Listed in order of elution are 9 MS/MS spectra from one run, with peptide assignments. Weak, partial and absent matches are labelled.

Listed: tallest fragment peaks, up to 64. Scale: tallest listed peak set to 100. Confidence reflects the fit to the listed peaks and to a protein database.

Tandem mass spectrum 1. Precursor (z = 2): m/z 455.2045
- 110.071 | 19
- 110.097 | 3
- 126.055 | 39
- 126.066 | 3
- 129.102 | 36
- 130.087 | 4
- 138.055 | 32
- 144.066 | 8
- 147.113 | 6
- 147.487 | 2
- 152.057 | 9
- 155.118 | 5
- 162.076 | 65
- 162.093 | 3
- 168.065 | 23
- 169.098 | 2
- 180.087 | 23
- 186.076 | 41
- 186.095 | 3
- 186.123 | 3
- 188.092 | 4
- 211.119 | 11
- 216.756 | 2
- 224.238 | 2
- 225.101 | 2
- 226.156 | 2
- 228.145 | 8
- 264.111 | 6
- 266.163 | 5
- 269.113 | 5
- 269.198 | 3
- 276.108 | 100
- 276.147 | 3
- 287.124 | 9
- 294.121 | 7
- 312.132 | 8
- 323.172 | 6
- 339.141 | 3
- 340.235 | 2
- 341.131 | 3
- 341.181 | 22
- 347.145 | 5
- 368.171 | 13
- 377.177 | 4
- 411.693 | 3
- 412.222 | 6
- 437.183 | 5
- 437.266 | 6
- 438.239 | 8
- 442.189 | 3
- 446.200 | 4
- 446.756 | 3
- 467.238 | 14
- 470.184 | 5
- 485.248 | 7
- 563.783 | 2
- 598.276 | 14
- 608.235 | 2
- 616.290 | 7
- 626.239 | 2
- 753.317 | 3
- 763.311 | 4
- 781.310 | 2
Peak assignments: y1 +K (147.113), y7 (781.310), b2 +KG (186.123), y1-H2O (129.102), y1-NH3 (130.087), b2-NH3 (169.098), p-H2O++ (446.200)
Possible identities:
#1 KGGM[+15.9949]DEEK | outside chance, 30%
#2 something else | favoured, 70%

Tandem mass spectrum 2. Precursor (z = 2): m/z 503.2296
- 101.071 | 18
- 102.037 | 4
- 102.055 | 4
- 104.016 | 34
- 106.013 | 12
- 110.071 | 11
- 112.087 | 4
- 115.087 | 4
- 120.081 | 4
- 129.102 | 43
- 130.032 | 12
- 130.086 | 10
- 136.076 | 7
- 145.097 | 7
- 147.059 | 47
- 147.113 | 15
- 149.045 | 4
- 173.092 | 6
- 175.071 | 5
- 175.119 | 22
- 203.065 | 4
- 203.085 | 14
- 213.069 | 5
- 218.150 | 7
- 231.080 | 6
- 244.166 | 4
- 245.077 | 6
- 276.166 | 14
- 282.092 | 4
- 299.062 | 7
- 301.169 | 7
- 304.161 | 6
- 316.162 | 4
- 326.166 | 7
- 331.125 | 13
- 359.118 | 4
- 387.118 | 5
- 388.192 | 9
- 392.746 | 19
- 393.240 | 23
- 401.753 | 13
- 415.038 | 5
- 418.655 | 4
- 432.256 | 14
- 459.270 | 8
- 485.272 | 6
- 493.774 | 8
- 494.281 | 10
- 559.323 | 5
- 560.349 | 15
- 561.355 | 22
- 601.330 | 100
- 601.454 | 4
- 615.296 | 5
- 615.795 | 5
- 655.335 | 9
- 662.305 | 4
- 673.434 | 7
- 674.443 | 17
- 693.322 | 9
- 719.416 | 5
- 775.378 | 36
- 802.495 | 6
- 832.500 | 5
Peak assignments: y1 +R (175.119), y2 +T (276.166), y5 +SVP (559.323), b2 +SD (203.065), a2 (175.071), immonium E (102.055), immonium R-NH3 (112.087)
Possible identities:
#1 SDDESVPTR | uncertain, 40%
#2 something else | uncertain, 60%

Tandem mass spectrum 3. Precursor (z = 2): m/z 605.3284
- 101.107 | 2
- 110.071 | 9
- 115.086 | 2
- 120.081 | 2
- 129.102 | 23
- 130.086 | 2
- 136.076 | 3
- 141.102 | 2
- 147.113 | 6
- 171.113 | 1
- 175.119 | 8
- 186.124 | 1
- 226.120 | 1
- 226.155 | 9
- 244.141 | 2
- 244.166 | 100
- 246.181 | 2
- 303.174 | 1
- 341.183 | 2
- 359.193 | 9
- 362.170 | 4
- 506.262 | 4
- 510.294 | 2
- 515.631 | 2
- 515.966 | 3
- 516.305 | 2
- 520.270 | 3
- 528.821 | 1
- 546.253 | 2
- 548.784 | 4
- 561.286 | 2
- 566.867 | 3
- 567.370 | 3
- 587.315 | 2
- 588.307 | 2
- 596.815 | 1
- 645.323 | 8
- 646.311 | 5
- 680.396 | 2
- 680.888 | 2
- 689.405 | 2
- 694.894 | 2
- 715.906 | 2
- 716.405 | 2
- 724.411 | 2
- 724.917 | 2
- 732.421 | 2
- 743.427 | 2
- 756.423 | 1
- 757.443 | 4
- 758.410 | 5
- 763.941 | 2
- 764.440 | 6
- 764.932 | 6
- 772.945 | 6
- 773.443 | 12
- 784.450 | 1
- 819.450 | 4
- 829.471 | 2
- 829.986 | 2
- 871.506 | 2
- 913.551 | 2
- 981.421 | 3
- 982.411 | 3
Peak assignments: y1 +R (175.119), y2 +Q (303.174), y6 (732.421), y7 +S (819.450), y9++ +GY (520.270), y10++ +G (548.784), b2 +LG (171.113), b6-H2O (588.307), b7-NH3 (646.311), p-NH3++ (596.815), immonium K (101.107), immonium Y (136.076)
Possible identities:
#1 LGGYSKGMLQR | favoured, 65%
#2 something else | outside chance, 35%

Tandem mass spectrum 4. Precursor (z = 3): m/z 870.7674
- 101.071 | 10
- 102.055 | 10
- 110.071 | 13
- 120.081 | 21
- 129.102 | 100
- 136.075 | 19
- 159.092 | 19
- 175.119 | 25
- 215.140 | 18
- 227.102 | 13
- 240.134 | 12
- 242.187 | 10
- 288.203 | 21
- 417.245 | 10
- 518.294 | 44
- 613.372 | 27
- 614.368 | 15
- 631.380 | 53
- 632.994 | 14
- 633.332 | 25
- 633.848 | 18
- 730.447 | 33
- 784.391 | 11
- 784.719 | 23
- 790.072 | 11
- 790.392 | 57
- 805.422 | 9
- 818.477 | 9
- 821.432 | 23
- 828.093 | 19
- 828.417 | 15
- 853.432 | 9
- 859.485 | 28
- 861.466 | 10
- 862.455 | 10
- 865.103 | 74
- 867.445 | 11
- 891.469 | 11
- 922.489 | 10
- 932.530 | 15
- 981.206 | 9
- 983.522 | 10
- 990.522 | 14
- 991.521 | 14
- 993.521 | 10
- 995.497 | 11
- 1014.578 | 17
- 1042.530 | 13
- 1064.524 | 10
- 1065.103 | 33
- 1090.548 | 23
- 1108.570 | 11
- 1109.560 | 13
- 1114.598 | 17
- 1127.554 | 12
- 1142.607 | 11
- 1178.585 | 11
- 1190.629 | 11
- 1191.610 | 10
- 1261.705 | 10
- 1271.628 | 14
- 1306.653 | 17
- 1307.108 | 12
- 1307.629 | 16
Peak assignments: y1 +R (175.119), y10 (1190.629), b7 (828.417), p-NH3+++ (865.103), immonium Q (101.071), immonium E (102.055), immonium Y (136.075), immonium W (159.092)
Possible identities:
#1 KAPVWMDYKGEDMRQLTELSGR | uncertain, 55%
#2 something else | uncertain, 45%

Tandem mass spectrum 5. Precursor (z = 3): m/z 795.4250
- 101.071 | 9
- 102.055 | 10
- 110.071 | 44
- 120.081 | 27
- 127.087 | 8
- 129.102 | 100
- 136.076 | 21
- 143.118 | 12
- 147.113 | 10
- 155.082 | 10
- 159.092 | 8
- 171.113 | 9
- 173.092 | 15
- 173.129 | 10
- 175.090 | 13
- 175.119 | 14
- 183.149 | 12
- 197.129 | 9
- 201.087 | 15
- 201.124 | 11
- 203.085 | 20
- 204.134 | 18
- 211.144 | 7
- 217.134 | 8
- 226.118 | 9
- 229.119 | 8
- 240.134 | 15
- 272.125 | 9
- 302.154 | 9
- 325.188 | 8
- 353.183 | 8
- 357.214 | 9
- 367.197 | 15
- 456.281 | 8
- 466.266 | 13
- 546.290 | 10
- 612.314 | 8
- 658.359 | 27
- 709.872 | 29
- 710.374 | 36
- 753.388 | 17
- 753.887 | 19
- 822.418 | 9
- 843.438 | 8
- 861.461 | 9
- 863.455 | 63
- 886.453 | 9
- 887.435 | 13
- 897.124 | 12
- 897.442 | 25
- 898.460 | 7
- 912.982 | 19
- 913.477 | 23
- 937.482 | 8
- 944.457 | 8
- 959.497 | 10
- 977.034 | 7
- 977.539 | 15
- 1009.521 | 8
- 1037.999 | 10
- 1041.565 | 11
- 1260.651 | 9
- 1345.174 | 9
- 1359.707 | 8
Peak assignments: no assignments
Possible identities: unknown

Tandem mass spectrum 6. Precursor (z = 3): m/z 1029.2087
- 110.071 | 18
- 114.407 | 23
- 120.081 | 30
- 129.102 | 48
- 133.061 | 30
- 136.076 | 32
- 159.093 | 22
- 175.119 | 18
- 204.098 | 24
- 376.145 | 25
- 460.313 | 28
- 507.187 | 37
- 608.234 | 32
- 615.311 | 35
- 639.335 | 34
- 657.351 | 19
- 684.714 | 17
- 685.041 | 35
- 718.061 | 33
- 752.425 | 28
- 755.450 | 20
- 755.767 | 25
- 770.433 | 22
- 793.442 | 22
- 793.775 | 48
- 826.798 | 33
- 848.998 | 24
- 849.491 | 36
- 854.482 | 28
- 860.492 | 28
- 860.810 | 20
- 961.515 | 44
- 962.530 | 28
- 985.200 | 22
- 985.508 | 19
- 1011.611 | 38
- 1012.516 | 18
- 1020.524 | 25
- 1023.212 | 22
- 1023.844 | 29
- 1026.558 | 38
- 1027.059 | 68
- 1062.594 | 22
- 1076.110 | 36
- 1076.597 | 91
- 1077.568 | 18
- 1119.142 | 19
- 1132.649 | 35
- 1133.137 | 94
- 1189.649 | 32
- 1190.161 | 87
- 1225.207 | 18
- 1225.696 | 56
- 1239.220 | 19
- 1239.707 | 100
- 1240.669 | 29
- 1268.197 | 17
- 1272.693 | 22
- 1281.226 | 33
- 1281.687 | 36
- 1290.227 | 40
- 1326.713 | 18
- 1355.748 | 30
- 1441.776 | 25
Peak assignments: no assignments
Possible identities: none found

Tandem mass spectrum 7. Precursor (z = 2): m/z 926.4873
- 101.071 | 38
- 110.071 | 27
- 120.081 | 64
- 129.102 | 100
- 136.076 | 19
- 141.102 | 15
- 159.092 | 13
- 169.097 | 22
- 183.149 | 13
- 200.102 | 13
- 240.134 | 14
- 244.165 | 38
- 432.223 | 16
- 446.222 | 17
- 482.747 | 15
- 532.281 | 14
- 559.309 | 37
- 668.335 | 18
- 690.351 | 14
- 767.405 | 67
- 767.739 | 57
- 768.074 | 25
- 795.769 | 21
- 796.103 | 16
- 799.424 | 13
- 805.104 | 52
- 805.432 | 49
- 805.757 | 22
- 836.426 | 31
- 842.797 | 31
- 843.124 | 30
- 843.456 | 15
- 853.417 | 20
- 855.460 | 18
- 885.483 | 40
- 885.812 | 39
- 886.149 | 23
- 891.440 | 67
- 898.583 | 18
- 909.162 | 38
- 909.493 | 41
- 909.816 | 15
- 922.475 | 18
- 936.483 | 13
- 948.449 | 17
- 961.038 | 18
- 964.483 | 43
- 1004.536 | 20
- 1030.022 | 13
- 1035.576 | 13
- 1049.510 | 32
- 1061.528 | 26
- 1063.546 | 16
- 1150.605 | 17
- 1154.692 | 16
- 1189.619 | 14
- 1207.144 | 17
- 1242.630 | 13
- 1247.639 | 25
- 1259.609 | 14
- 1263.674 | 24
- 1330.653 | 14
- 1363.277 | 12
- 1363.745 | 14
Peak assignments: no assignments
Possible identities: not identified

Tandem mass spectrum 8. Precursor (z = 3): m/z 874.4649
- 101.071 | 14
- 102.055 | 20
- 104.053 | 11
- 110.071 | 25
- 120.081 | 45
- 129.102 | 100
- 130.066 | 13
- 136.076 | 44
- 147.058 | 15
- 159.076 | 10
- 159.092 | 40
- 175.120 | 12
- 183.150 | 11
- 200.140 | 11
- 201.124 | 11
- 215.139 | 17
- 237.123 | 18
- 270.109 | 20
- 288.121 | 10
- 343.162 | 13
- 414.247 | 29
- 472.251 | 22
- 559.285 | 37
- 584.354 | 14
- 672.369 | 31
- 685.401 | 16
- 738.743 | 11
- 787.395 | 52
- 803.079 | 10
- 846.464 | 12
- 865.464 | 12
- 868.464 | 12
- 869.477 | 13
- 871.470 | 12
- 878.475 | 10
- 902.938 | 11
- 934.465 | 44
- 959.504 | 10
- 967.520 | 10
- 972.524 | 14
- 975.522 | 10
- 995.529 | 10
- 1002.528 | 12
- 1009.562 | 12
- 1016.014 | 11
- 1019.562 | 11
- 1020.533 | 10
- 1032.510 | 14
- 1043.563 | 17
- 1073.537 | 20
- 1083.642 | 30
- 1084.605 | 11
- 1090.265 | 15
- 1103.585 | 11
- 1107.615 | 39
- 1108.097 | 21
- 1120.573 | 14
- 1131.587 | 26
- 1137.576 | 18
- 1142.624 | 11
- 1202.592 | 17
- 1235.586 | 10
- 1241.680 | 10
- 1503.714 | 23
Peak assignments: no assignments
Possible identities: unknown
Seems to contain ions of: ADYQDLIRGVAGEDWFDISPEAR (3+, m/z 875.09): y1 (175.120), y4 (472.251), y5 (559.285), y6 (672.369), y7 (787.395), y8 (934.465), b9 (1032.510), b10 (1131.587), b14 (1503.714)

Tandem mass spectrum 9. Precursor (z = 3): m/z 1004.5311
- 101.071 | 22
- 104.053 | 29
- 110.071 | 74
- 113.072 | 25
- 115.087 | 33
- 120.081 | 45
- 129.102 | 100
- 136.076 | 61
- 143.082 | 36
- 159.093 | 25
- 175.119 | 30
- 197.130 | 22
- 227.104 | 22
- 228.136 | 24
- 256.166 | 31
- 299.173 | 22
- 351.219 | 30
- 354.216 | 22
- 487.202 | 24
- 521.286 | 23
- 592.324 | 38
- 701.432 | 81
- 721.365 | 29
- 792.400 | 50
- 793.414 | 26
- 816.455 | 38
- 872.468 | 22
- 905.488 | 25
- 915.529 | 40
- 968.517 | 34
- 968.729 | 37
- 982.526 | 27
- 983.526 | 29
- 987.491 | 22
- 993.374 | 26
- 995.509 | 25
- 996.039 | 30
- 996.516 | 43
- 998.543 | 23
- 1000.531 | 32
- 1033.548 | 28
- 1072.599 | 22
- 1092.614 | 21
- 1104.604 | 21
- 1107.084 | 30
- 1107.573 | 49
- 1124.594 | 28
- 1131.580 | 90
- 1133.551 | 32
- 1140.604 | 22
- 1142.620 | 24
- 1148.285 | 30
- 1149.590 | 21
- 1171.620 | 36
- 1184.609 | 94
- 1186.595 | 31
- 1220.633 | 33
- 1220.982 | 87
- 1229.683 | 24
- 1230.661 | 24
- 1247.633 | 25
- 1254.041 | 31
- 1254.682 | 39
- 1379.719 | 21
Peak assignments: no assignments
Possible identities: unknown

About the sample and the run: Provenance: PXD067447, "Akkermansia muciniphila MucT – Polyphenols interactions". Species: Akkermansia muciniphila ATCC BAA-835. The study examines how the gut bacterium Akkermansia muciniphila MucT adapts at the proteome level to dietary proanthocyanidins, with attention to iron acquisition and xenosiderophore uptake. Cultures were grown in basal medium with cranberry PACs, grape skin PACs, urolithin A or a vehicle control, in triplicate, and harvested after 12 and 21 hours. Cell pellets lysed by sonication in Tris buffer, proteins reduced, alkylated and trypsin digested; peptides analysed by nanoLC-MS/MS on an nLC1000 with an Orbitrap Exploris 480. Recorded for this sample: strain: MucT (ATCC BAA-835); material: cells; medium: basal medium; treatment: vehicle control; time: 21 h. Digestion enzyme: trypsin. Spectra were acquired by HCD fragmentation; the instrument was Orbitrap Exploris 480.